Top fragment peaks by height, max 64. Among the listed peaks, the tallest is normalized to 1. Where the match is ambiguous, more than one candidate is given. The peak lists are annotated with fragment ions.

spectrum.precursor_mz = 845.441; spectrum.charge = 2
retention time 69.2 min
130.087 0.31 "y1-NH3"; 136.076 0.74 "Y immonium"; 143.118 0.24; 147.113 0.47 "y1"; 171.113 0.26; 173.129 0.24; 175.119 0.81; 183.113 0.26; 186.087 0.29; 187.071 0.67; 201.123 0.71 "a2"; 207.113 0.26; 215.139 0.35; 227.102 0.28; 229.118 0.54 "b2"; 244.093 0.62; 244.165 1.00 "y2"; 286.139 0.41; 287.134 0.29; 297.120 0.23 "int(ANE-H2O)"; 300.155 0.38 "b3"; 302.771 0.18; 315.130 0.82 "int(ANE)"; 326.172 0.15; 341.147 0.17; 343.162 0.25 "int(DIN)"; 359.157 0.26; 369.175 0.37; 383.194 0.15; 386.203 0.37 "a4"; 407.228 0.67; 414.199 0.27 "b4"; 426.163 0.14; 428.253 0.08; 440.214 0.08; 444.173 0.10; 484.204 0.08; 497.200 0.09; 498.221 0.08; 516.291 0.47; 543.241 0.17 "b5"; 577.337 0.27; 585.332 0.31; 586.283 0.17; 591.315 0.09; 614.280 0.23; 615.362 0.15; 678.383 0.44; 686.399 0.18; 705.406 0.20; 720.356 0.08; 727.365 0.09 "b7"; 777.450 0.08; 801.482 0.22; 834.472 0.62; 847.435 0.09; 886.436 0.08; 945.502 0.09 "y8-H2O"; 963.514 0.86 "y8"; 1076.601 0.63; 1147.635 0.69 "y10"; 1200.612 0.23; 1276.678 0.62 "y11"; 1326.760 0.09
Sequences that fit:
#1 Q(deam)VANEIALYDINTPK (70%)
#2 Q(deam)VANEAILYDINTPK (25%)
Measured neutral mass: 1688.867 Da

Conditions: Digest: trypsin. MS used: Q Exactive.